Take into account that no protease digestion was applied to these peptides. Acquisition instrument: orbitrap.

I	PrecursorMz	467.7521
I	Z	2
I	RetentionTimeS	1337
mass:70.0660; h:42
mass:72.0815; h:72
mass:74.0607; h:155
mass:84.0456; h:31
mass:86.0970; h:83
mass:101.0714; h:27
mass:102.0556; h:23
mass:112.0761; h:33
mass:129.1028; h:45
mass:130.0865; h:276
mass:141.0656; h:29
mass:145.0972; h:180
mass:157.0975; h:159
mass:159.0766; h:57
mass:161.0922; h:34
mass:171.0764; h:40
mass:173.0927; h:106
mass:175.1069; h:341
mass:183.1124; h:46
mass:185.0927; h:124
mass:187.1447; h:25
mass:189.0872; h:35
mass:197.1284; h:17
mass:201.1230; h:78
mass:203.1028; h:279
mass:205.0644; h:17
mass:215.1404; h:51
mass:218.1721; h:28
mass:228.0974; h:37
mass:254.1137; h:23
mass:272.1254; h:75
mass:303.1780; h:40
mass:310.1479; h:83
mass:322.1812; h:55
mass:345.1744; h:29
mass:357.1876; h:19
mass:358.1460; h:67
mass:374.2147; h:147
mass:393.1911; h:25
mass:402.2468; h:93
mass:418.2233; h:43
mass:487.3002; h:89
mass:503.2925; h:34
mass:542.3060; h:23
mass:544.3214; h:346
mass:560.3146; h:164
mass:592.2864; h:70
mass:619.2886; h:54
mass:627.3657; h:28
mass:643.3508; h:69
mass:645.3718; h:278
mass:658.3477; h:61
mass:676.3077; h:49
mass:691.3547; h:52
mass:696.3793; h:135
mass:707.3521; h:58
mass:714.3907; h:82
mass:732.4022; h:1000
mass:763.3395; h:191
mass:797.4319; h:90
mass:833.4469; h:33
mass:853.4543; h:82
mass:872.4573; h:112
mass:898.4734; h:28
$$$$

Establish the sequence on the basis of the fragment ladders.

Precursor: m/z 467.7521; charge: 2+; neutral mass: 933.490 Da.

y ions read from the C-terminal end; the starting point is water plus a proton (19.018):
y2 303.1780: +284.1602 = possibly Q + R (order not shown)
y3 374.2147: +71.0367 = A
y4 487.3002: +113.0855 = L/I
y5 544.3214: +57.0212 = G
y6 645.3718: +101.0504 = T
y7 732.4022: +87.0304 = S
y8 833.4469: +101.0447 = T
From the final y ion to the whole peptide (MH+): 101.05 = T

What the steps support is TTSTGLA[gap 284.1602]; they leave the rest open. L stands for leucine or isoleucine, which have the same mass.

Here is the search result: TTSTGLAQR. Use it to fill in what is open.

284.1602 = QR (calculated 284.160)
Peptide mass: 933.488 Da (calculated).

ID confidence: 0.99
Assigned peaks:
m/z 303.1780: y2+
m/z 374.2147: y3+
m/z 487.3002: y4+
m/z 544.3214: y5+
m/z 645.3718: y6+
m/z 732.4022: y7+
m/z 833.4469: y8+
m/z 203.1028: b2+
m/z 357.1876: y3-NH3+
m/z 714.3907: y7-H2O+
m/z 185.0927: b2-H2O+
m/z 272.1254: b3-H2O+
m/z 74.0607: a1+
m/z 175.1069: a2+
m/z 141.0656: internal TG-H2O
m/z 159.0766: internal TG
m/z 161.0922: internal TS-CO
m/z 171.0764: internal TS-H2O
m/z 189.0872: internal TS
m/z 84.0456: Imm-Q-NH3
m/z 86.0970: Imm-L/I
m/z 101.0714: Imm-Q